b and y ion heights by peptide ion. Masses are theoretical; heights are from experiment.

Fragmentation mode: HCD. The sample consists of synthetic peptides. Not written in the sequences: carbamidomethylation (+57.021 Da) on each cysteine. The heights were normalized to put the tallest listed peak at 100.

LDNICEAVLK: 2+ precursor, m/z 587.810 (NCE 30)
1061.53  35 = y9
946.50  43 = y8
832.46  24 = y7
719.38  100 = y6
559.34  17 = y5
473.75  3 = y8++
456.25  6 = b4
430.30  11 = y4
416.73  3 = y7++
359.27  9 = y3
343.16  44 = b3
260.20  23 = y2
229.12  34 = b2
147.11  17 = y1

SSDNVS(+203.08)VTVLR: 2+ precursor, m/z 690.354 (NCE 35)
1090.61  7 = y8
976.57  7 = y7
877.50  54 = y6
587.39  57 = y5
503.21  51 = b5
488.32  67 = y4
404.14  48 = b4
387.27  25 = y3
290.10  14 = b3
288.20  26 = y2
175.12  100 = y1
175.07  29 = b2

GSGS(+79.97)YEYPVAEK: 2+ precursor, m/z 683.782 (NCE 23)
1220.45  10 = b11
1165.48  14 = y9
998.48  29 = y8
835.42  69 = y7
824.25  15 = b7
706.38  79 = y6
661.19  10 = b6
543.31  100 = y5
347.19  35 = y3
276.16  22 = y2
147.11  19 = y1
145.06  6 = b2

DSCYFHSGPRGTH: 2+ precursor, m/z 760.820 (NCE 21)
848.41  50 = y8
711.35  50 = y7
703.31  100 = y12++
624.32  25 = y6
156.08  25 = y1

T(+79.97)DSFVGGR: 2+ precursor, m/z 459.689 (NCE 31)
737.36  10 = y7
622.33  17 = y6
535.30  58 = y5
388.23  100 = y4
297.05  2 = b2
289.16  90 = y3
268.15  1 = y5++
232.14  5 = y2
175.12  8 = y1

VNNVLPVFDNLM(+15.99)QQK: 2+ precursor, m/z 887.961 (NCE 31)
1447.76  2 = y12
1348.69  19 = y11
1235.61  92 = y10
1138.56  3 = y9
1039.49  12 = y8
892.42  6 = y7
777.39  10 = y6
674.85  4 = y11++
663.35  4 = y5
618.31  10 = y10++
550.27  8 = y4
540.31  14 = b5
427.23  45 = b4
403.23  2 = y3
328.16  100 = b3
275.17  1 = y2
214.12  39 = b2
147.11  3 = y1

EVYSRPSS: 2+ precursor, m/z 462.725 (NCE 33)
795.40  2 = y7
696.33  100 = y6
635.31  4 = b5
533.27  75 = y5
446.24  16 = y4
348.67  7 = y6++
318.16  7 = b5++
290.13  13 = y3
229.12  6 = b2
193.08  2 = y2
106.05  4 = y1

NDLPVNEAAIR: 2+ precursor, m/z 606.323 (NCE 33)
982.57  4 = y9
869.48  100 = y8
772.43  10 = y7
673.36  16 = y6
559.32  3 = y5
491.79  3 = y9++
440.21  2 = b4
435.25  15 = y8++
430.28  6 = y4
359.24  2 = y3
343.16  21 = b3
288.20  2 = y2
230.08  36 = b2
175.12  7 = y1

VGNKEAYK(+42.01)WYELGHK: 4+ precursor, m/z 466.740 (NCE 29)
1118.56  5 = b9
1102.57  6 = y8
932.48  79 = b8
797.41  12 = y12++
762.38  11 = b7
746.38  90 = y6
733.36  8 = y11++
668.84  7 = y10++
641.32  3 = b10++
633.32  12 = y9++
599.31  15 = b6
588.96  37 = y14+++
583.32  80 = y5
569.95  5 = y13+++
559.79  6 = b9++
551.79  24 = y8++
531.94  4 = y12+++
528.28  6 = b5
466.73  26 = y7++
454.28  65 = y4
399.24  3 = b4
373.70  19 = y6++
373.53  3 = b9+++
368.19  2 = y8+++
341.19  47 = y3
292.16  2 = y5++
284.17  19 = y2
271.14  2 = b3
264.64  2 = b5++
227.64  6 = y4++
157.10  12 = b2
147.11  11 = y1
136.07  100 = Imm-Y